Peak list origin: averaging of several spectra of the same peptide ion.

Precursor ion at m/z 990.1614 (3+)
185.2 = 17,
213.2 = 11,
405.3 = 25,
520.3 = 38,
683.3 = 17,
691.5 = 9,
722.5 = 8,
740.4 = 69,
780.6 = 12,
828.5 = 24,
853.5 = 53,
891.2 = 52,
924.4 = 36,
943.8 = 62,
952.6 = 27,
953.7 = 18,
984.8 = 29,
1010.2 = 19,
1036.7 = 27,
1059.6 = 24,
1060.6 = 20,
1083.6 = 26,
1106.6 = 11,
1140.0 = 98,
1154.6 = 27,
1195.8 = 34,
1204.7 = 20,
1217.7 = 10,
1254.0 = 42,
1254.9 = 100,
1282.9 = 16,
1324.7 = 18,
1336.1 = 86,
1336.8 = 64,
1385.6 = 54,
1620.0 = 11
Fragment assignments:
405.3 y3 +EEK
520.3 y4 +D
683.3 y5 +Y
740.4 y6 +G
853.5 y7 +L
952.6 y8 +V
1083.6 y9 +M
1154.6 y10 +A
1620.0 y15
1140.0 y20++
1254.0 y22++ +TQ
1336.1 y23++ +Y
891.2 y23+++
1385.6 y24++ +V
691.5 b6
828.5 b7 +H
780.6 b13++
943.8 b17++
1282.9 b23++
722.5 y6-H2O
953.7 y8 iso1
Proposed peptides: {"AQVYTQHAYMRPLGVVAMVLGYDEEK": 0.99}
Modifications: none
Cleavages seen: 15 of 25
Order not fixed by the main ion series: A1-Q2, T5-Q6, A8-R11, P12-L13, G14-V16, E24-K26

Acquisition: Biological source: Zea mays. Fragmentation = HCD. Low-resolution MS/MS; allow 0.5 m/z on fragment masses.